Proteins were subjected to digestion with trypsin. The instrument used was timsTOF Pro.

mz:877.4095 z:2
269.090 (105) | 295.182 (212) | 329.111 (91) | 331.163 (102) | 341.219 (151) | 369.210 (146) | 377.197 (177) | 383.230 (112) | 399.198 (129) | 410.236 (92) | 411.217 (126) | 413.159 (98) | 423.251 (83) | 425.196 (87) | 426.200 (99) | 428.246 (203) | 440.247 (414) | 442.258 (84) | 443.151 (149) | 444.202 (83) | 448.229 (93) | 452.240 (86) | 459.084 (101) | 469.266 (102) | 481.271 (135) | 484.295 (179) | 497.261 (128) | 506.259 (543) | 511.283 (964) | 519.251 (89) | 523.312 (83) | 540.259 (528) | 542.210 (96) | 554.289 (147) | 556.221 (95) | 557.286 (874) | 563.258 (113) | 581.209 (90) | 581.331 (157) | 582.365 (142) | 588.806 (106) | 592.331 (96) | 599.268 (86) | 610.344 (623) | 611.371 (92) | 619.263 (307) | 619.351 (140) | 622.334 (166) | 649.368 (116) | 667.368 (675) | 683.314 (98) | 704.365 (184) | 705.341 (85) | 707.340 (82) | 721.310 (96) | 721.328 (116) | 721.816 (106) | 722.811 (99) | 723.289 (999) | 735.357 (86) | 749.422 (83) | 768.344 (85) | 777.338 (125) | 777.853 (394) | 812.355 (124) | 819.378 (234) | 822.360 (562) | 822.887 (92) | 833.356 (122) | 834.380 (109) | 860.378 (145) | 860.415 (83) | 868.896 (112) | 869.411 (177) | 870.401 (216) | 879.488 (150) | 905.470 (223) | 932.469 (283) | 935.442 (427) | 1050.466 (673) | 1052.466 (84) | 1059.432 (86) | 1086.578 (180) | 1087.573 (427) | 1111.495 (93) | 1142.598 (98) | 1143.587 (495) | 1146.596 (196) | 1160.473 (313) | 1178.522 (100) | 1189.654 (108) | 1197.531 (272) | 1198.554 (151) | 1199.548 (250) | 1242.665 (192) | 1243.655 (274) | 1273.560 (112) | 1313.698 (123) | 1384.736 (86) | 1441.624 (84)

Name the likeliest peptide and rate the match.
SLINEFDLVC(cam)DAETK
ID confidence: 99%

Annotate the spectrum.
y6+ 723.289
b5+ 557.286
y9+ 1050.466
y7+ 822.360
b5-NH3+ 540.259
y8+ 935.442
b8+ 932.469
y10+ 1197.531
b7+ 819.378
b4+ 428.246
b6+ 704.365
y3+ 377.197
b4-NH3+ 411.217
y13++ 777.338
y5+ 563.258
prec-NH3++ 868.896
y4+ 448.229
b4-H2O+ 410.236
y10++ 599.268
y13-H2O++ 768.344
Likely interfering peptide: SPAIAAVGPIEQLPDFK/2 at m/z 876.97, with b4+ 369.210, b5+ 440.247, b6+ 511.283, b7+ 610.344, b8+ 667.368, y10+ 1143.587, y11+ 1242.665, y12+ 1313.698, y13+ 1384.736